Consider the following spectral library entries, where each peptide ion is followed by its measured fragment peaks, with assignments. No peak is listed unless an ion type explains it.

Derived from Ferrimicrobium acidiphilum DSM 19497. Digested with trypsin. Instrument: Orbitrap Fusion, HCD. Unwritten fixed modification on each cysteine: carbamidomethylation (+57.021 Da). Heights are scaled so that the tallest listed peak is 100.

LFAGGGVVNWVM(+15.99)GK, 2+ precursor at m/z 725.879
130.087 / 4 y1-NH3
204.135 / 11 y2
233.165 / 68 a2
261.160 / 47 b2
332.198 / 10 b3
351.170 / 22 y3
450.240 / 13 y4
503.258 / 5 b6
574.337 / 12 a7
595.800 / 11 y12(2+)
602.334 / 11 b7
636.320 / 13 y5
669.338 / 9 y13(2+)
701.401 / 7 b8
750.362 / 44 y6
785.434 / 14 y7-CH4SO
849.433 / 62 y7
948.504 / 11 y8
1001.523 / 7 b10
1005.523 / 23 y9
1055.567 / 15 y11-CH4SO
1062.552 / 21 y10
1119.566 / 65 y11
1126.607 / 25 y12-CH4SO
1190.602 / 100 y12
ID confidence: 99%

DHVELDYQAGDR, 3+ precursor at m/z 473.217
136.076 / 81 imm. Y
175.119 / 22 y1
201.124 / 14 int(VE-CO)
229.118 / 20 int(VE)
253.093 / 21 b2
292.131 / 9 int(YQ)
346.658 / 9 y6-NH3(2+)
347.168 / 40 y3
352.163 / 26 b3
418.206 / 99 y4
481.205 / 28 b4
529.241 / 38 y5-NH3
546.264 / 25 y5
594.288 / 18 b5
709.318 / 100 b6
872.390 / 19 b7
ID confidence: 99%